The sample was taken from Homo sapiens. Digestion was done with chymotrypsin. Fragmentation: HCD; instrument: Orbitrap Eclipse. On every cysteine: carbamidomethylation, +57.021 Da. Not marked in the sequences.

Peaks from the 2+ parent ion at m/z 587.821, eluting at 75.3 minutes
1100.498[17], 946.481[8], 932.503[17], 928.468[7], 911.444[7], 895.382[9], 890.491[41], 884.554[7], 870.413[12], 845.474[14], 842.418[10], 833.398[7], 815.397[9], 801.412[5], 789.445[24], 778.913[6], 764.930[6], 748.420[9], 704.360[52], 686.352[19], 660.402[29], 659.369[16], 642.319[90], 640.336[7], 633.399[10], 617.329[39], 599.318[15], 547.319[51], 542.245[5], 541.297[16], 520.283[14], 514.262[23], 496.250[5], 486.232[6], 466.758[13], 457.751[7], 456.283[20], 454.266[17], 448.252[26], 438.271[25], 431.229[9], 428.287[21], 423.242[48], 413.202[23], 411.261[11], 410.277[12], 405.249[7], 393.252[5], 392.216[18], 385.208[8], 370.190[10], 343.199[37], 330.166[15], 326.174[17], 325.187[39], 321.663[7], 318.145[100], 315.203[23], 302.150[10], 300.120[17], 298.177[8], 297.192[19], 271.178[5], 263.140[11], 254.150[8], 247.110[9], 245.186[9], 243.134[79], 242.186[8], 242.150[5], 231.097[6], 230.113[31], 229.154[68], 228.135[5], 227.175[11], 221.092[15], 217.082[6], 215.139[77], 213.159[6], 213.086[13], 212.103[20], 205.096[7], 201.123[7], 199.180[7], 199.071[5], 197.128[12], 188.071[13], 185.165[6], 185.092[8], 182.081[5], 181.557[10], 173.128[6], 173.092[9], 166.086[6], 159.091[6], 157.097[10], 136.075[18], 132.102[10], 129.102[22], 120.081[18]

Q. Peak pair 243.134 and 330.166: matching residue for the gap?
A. The residue matching the gap of 87.032 is serine (S), residue mass 87.032.

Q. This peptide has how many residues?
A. Length: 10 residues.

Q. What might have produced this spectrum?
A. LESPDIKYPL
Est. probability: 99%

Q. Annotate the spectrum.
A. y1 at 132.102, immonium Y at 136.075, a2 at 215.139, y2 at 229.154, b2 at 243.134, SPD internal at 300.120, b3 at 330.166, y3 at 392.216, IKY internal at 405.249, SPDI internal at 413.202, y7++ at 423.242, PDIK internal at 454.266, y8-H2O++ at 457.751, y8++ at 466.758, b5 at 542.245, PDIKY internal at 617.329, y5 at 633.399, y6 at 748.420, y7 at 845.474, b8-H2O at 928.468, y8 at 932.503, b8 at 946.481

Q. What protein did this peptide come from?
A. NADH-cytochrome b5 reductase 3 (CYB5R3, P00387), residues 36 to 45.

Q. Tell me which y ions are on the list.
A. y1, y2, y3, y5, y6, y7 and y8.